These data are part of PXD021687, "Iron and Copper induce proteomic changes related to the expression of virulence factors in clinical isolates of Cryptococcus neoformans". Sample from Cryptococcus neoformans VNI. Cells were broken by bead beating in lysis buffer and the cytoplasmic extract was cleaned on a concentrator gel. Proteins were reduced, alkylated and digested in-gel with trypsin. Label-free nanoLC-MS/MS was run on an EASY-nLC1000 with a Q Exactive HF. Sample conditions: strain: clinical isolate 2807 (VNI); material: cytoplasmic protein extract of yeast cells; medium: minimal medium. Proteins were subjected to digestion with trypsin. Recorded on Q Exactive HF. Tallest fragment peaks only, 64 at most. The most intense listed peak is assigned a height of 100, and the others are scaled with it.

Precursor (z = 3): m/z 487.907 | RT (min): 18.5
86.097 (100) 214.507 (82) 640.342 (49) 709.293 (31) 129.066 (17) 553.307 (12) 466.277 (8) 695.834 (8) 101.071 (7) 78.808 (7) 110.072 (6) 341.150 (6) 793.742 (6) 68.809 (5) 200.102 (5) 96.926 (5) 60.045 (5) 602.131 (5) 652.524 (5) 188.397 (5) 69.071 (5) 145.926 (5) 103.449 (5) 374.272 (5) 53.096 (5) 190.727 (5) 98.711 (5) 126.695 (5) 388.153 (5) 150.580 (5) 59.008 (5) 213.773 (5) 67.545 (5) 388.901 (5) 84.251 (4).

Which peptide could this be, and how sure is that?
AGAEHDGAISSYRK
Confidence: confident

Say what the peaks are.
y3 (466.277), y4 (553.307), y5 (640.342), y13^2 (695.834), b2 (129.066), b3 (200.102), b8 (709.293), a2 (101.071), S immonium (60.045), L/I immonium (86.097), H immonium (110.072)

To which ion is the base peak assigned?
The ion observed at m/z 86.097 is L/I immonium. It represents the immonium ion of leucine or isoleucine.

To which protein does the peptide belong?
Glucose-methanol-choline oxidoreductase (CNAG_05258, J9VS38), residues 336 to 349.

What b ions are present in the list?
b2, b3 and b8.